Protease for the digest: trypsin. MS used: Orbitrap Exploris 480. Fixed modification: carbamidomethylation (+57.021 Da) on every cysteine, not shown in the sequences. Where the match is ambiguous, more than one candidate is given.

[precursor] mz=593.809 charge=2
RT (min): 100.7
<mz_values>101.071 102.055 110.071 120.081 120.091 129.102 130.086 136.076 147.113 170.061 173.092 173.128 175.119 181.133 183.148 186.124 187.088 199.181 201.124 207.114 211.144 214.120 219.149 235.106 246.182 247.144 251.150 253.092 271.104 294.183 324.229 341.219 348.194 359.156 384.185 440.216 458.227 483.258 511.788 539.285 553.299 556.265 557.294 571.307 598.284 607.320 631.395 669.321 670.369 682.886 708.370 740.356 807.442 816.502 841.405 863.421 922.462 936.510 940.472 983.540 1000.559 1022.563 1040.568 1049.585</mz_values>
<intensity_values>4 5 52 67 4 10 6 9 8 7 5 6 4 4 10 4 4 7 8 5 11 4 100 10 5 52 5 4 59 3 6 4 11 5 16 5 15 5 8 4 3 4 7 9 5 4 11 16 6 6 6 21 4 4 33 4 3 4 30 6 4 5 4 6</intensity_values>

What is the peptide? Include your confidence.
1. FVVTAADVIHD 99%

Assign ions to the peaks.
imm(H) at 110.07, imm(F) at 120.08, internal-TA at 173.09, internal-VT-28 at 173.13, internal-VT at 201.12, a2 at 219.15, b2 at 247.14, internal-IH at 251.15, y2-18 at 253.09, y2 at 271.10, internal-TAAD at 359.16, y3 at 384.19, y4 at 483.26, y5 at 598.28, y6 at 669.32, y7 at 740.36, y8 at 841.41, y9-18 at 922.46, y9 at 940.47

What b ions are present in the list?
b2.

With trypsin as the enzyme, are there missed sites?
None present.

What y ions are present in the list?
y2, y3, y4, y5, y6, y7, y8 and y9.